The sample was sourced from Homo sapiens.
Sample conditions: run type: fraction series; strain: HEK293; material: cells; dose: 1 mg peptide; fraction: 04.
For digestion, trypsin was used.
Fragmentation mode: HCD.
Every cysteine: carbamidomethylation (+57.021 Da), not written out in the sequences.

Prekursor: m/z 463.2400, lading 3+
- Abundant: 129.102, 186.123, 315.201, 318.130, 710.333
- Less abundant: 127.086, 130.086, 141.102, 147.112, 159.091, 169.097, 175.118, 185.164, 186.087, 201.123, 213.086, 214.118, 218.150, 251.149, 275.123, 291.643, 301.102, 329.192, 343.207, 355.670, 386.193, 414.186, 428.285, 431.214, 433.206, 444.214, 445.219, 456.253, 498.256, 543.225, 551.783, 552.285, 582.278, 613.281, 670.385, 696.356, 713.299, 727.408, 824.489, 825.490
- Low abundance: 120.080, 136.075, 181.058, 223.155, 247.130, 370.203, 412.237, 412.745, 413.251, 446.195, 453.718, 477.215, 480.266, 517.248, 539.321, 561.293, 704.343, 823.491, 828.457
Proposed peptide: [+43.0058]-HHIETGGGQLPAK (prob. 99%)
Calculated mass: 1386.7004 Da; Bond coverage: 9 of 12; Taxon: Homo sapiens; Neutral mass: 1386.698 Da; Stretches of unproven order: H1-H2, G7-Q9
Explained peaks:
mz,ion
129.102,y1-H2O+
130.086,y1-NH3+
147.112,y1+
201.123,y2-NH3+
218.150,y2+
315.201,y3+
318.130,b2+
428.285,y4+
431.214,b3+
539.321,y5-NH3+
670.385,y7+
727.408,y8+
828.457,y9+